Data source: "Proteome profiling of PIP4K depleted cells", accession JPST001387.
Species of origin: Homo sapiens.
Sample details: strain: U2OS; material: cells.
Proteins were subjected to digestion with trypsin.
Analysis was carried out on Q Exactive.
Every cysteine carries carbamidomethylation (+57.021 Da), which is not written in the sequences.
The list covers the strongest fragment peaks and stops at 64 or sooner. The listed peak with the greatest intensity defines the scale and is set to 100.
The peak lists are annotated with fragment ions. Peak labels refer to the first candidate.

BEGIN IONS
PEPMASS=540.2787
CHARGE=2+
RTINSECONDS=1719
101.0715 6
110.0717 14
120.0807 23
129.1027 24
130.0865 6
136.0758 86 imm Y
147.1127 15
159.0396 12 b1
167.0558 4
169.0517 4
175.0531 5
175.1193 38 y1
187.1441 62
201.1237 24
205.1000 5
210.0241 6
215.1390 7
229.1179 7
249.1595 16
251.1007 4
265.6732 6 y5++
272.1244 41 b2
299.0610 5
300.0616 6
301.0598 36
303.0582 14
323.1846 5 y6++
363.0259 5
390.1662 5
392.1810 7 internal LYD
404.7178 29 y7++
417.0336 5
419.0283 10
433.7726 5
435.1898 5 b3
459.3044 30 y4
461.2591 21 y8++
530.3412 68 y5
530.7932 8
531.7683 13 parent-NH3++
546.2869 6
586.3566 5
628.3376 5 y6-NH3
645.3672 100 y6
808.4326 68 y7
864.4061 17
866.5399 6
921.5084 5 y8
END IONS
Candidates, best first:
- [+43.0058]-DLYDAGVKR, 0.85
Modifications: carbamylation on the N-terminus
Molecular formula: C46H74N14O16
Mass error: +2.0 ppm
Share of listed intensity explained: 59%
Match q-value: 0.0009
Neutral mass: 1078.543 Da
Residues whose order the peaks leave open: G6-K8